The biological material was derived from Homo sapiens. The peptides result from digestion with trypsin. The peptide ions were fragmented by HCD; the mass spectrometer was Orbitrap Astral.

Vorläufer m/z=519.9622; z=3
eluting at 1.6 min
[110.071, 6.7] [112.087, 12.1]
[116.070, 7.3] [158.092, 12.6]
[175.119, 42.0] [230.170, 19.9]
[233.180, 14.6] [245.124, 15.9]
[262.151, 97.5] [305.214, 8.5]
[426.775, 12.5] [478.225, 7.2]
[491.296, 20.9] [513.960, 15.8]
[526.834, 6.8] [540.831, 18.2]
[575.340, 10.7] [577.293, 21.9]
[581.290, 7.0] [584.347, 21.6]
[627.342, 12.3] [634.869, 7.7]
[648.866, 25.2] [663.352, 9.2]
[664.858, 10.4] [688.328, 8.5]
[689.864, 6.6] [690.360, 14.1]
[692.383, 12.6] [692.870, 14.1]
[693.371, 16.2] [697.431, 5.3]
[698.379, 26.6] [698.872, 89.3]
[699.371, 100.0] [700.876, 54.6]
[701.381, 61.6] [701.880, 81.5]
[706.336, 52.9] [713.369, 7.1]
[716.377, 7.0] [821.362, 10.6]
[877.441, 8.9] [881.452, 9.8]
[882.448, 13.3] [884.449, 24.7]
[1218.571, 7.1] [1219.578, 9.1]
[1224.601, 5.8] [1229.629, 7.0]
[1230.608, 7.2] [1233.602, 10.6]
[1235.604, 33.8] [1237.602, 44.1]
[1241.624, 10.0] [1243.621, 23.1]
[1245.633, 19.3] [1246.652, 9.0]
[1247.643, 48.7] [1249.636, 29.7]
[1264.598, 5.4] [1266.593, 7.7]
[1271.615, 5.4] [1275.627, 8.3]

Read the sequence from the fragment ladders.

Taking the precursor at m/z 519.9622 with its charge of 3+, we get a neutral mass of 1556.865 Da.

The y-ion series, read from the C-terminus, with a start of 19.018 (water plus a proton):
y1 175.119: +156.101 = R
y2 262.151: +87.032 = S
y4 478.225: +216.074 = a gap consistent with D + T, or E + S
y5 577.293: +99.068 = V
y6 706.336: +129.043 = E
y7 821.362: +115.026 = D
Remaining mass between the last y ion and MH+: 736.51 = K(+304.21) with the terminal +304.21

What the steps support is [+304.2071]-K[+304.2071]DEV[216.074 Da]SR; they leave the rest open.

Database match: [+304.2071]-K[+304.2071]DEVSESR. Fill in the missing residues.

216.074 = SE (calculated 216.075)
Its calculated mass is 1556.866 Da, and the precursor gives 1556.865.

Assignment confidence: 0.99
Explained peaks: 112.087 (immonium R-NH3); 158.092 (y1-NH3); 175.119 (y1); 245.124 (y2-NH3); 262.151 (y2); 305.214 (cleaved tag); 426.775 (b2 2+); 478.225 (y4); 491.296 (b3 2+); 513.960 (parent-H2O 3+); 540.831 (b4 2+); 575.340 (b5-H2O 2+); 577.293 (y5); 584.347 (b5 2+); 648.866 (b6 2+); 688.328 (y6-H2O); 692.383 (b7 2+); 706.336 (y6); 821.362 (y7)